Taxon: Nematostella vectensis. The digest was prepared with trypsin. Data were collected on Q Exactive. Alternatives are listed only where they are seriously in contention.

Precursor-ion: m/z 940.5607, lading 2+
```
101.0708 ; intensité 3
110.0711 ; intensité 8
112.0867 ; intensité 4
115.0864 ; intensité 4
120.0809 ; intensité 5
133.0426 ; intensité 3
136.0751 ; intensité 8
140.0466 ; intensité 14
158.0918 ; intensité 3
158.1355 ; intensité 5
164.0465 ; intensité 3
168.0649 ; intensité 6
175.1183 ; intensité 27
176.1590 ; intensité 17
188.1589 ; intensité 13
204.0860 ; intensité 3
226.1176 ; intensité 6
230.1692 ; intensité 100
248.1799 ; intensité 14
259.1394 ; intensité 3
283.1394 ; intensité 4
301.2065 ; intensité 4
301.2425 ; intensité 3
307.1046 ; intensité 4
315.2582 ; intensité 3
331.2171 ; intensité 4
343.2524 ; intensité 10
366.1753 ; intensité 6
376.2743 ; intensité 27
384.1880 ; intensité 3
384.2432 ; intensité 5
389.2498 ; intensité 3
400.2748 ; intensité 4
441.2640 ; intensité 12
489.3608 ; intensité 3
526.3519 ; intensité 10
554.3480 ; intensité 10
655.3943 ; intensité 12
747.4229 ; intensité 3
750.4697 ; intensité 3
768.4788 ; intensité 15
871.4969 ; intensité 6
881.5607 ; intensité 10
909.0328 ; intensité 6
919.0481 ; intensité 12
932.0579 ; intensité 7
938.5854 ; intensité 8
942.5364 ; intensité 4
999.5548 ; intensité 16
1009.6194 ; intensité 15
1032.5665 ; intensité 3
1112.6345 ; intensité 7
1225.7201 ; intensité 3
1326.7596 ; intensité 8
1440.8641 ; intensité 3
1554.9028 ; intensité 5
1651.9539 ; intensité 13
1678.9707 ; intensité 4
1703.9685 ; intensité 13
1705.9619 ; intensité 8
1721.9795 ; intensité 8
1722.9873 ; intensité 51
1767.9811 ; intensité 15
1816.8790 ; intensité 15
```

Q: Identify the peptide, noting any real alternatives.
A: [TMT6plex]-PGGITLIGAPQGTVLTR
Confidence: almost certain

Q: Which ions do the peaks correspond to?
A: Imm-Q = 101.0708, Imm-R-NH3 = 112.0867, y1-NH3 = 158.0918, y1 = 175.1183, int(GAP) = 226.1176, intact tag = 230.1692, y2-NH3 = 259.1394, int(PQG) = 283.1394, int(PQGT) = 384.1880, b2 = 384.2432, y3 = 389.2498, b3 = 441.2640, a4 = 526.3519, b4 = 554.3480, b5 = 655.3943, b6-H2O = 750.4697, b6 = 768.4788, y8 = 871.4969, b7 = 881.5607, b8 = 938.5854, y9 = 942.5364, y10 = 999.5548, b9 = 1009.6194, y11 = 1112.6345, y12 = 1225.7201, y13 = 1326.7596

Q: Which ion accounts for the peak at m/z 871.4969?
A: Assignment for m/z 871.4969: y8, i.e. the last 8 residues (PQGTVLTR), charge 1+.